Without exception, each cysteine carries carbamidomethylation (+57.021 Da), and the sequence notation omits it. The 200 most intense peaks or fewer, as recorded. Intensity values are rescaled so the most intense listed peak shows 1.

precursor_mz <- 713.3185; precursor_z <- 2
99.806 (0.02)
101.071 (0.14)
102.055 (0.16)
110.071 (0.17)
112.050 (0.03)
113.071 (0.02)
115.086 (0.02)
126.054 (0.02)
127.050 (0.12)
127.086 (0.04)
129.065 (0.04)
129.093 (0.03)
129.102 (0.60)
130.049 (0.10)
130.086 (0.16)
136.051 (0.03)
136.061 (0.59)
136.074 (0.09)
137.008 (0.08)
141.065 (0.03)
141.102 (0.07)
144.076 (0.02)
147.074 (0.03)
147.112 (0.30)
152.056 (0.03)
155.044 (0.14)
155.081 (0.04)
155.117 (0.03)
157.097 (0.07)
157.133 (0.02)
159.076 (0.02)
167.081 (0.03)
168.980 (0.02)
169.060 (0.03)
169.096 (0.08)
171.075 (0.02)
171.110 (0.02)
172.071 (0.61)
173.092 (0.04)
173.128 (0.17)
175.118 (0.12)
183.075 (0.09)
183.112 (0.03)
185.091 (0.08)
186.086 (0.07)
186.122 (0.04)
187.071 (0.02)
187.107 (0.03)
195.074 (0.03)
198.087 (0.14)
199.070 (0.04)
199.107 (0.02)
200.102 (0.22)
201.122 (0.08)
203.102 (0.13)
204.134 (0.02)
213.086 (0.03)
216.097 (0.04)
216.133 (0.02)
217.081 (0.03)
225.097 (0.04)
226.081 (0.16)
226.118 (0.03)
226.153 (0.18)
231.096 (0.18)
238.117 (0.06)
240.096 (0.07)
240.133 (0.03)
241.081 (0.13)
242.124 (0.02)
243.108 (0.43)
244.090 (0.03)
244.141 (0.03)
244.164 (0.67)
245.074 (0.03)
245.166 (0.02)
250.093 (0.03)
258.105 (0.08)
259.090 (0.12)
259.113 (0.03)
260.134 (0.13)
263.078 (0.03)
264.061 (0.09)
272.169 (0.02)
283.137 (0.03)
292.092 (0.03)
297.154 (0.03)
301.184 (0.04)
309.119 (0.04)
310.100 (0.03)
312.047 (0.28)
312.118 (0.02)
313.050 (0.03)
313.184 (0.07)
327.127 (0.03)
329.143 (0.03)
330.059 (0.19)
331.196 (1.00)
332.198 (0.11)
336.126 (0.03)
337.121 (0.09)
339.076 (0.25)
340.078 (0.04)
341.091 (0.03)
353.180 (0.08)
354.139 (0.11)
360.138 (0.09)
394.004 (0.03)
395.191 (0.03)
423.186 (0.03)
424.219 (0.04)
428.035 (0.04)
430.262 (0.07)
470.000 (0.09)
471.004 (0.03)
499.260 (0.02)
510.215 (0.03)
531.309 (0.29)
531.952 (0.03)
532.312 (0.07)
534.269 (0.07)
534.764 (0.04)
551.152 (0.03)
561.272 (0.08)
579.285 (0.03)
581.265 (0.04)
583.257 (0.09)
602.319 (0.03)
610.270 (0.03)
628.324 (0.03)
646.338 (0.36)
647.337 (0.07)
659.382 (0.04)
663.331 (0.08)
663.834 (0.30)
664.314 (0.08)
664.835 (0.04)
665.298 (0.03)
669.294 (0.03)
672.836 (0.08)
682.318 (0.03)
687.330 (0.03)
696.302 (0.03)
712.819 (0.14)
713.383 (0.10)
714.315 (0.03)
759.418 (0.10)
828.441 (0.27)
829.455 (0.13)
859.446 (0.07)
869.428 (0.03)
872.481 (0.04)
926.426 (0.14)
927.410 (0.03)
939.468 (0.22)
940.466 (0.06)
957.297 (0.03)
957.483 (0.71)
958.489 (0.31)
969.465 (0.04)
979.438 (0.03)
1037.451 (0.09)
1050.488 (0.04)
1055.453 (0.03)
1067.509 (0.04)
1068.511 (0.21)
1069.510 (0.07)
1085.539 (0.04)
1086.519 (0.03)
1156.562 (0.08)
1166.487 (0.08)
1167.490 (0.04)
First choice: GNAQES[Phospho]LDTVSPK
Chance of being right: 0.99
Elemental formula: C55H93N16O26P
Calculated monoisotopic mass: 1424.6185 Da
Error: +2.8 ppm
Source protein: Microtubule-associated protein 2 (Map2, P15146)
Location: 600-612
Stretches of unproven order: G1-N2
What each peak is: y1 +K at 147.112 | y2 +P at 244.164 | y3 +S at 331.196 | y4 +V at 430.262 | y5 +T at 531.309 | y6 +D at 646.338 | y7 +L at 759.418 | y8 +S[Phospho] at 926.426 | y9 +E at 1055.453 | b2 +GN at 172.071 | b3 +A at 243.108 | y1-H2O at 129.102 | y1-NH3 at 130.086 | y2-H2O at 226.153 | y3-H2O at 313.184 | y6-H2O at 628.324 | y8-H3PO4 at 828.441 | y9-H3PO4 at 957.483 | y9-H2O at 1037.451 | y10-H3PO4 at 1085.539 | y10-NH3 at 1166.487 | y10-H2O²⁺ at 583.257 | b2-NH3 at 155.044 | b3-H2O at 225.097 | b3-NH3 at 226.081 | b4-NH3 at 354.139 | b7-H3PO4 at 682.318 | a2 at 144.076 | internal SP-CO at 157.097 | internal SP-H2O at 167.081 | internal VS-H2O at 169.096 | internal TV-CO at 173.128 | internal TV-H2O at 183.112 | internal SP at 185.091 | internal NA at 186.086 | internal VS at 187.107 | internal DT-H2O at 199.070 | internal AQ at 200.102 | internal TV at 201.122 | internal DT at 217.081 | internal QE-H2O at 240.096 | internal QE at 258.105 | internal AQE at 329.143 | imm. Q at 101.071 | imm. E at 102.055 | y2 M+1 at 245.166 | y3 M+1 at 332.198 | y5 M+1 at 532.312 | y6 M+1 at 647.337 | y9-H3PO4 M+1 at 958.489 | y10-NH3 M+1 at 1167.490

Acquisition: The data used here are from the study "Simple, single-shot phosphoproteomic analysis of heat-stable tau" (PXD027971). Species in the dataset: Macaca mulatta and Rattus norvegicus. Digestion: trypsin. Instrument used: Q Exactive.